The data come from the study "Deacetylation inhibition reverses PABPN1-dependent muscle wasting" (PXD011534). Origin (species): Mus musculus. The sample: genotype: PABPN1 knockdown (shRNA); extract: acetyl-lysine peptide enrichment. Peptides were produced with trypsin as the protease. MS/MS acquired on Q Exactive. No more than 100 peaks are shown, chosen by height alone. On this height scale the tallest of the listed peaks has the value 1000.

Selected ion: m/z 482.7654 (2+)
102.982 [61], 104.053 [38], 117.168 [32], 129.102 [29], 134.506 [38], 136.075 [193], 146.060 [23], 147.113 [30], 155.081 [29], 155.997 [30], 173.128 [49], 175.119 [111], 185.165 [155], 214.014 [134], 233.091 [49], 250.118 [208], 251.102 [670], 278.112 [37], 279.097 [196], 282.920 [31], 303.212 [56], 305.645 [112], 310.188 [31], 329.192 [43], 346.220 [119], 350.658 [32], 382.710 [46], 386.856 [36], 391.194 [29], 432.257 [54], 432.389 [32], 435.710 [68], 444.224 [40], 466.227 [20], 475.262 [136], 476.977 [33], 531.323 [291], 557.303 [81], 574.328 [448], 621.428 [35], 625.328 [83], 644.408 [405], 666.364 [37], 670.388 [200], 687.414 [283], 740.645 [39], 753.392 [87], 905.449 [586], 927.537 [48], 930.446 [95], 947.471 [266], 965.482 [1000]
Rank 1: NYIVEK[Carbamyl]R - 90%
Modified residues: carbamylation on K6
Monoisotopic mass: 963.5138 Da
Precursor mass error: +2.6 ppm
Intensity explained: 27%
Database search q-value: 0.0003
Peak assignments: 136.075 (imm(Y)) | 175.119 (y1) | 250.118 (a2) | 278.112 (b2) | 329.192 (y2-17) | 346.220 (y2) | 391.194 (b3) | 475.262 (y3) | 557.303 (y4-17) | 574.328 (y4) | 670.388 (y5-17) | 687.414 (y5)